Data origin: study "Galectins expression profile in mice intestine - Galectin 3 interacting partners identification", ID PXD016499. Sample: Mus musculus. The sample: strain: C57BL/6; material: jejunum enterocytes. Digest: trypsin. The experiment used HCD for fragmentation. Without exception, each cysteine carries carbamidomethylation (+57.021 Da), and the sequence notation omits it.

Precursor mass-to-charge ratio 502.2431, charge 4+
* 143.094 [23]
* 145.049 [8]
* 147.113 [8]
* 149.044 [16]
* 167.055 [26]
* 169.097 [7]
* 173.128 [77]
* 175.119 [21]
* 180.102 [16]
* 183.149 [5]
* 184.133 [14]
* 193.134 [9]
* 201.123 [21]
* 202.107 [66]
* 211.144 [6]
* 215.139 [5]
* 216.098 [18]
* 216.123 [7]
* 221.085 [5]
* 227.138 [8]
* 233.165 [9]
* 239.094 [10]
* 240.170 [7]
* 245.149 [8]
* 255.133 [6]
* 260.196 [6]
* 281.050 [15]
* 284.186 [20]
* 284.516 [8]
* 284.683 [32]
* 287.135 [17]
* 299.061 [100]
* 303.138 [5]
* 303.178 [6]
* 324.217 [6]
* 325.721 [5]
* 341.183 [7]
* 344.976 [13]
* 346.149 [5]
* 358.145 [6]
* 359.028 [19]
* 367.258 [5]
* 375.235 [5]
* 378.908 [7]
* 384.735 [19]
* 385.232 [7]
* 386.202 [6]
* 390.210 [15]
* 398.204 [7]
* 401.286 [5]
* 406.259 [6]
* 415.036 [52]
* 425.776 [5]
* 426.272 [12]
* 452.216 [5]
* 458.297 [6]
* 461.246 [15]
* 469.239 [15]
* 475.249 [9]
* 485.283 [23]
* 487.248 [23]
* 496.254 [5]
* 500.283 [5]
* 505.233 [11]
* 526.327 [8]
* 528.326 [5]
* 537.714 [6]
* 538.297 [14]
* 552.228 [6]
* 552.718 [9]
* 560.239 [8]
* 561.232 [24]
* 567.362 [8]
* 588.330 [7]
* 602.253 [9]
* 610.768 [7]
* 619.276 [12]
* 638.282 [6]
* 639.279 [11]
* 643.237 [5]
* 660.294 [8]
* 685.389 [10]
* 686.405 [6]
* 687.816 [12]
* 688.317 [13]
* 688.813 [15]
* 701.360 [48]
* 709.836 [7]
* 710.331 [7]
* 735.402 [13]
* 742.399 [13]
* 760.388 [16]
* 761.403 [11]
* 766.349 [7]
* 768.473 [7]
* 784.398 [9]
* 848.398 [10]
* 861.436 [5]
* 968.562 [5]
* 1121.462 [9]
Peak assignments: none
Sequence: none found